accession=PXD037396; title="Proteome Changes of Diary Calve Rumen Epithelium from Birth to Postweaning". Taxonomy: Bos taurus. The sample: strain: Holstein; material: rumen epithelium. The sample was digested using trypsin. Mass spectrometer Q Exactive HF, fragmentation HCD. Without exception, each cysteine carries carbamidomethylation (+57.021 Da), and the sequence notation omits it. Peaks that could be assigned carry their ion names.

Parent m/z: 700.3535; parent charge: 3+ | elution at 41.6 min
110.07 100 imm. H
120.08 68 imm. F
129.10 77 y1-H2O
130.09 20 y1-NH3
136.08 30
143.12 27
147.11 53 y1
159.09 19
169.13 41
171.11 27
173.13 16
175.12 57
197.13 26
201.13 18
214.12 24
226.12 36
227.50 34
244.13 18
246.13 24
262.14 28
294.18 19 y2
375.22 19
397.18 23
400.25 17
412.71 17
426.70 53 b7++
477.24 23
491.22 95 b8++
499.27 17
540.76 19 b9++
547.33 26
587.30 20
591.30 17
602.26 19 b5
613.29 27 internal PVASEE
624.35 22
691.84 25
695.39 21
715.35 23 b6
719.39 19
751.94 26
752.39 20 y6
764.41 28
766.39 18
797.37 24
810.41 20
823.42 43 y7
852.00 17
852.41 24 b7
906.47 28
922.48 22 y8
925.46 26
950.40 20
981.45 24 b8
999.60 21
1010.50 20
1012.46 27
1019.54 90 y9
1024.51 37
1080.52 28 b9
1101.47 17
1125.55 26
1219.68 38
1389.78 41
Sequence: STHEFLHEVPVASEEIFK
Estimated confidence: 0.99
Calculated monoisotopic mass: 2098.0371 Da
Precursor error: +0.7 ppm
Matched intensity: 42%
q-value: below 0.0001
Neutral mass: 2098.039 Da
Residues the ladder does not order: S1-F5, S13-I16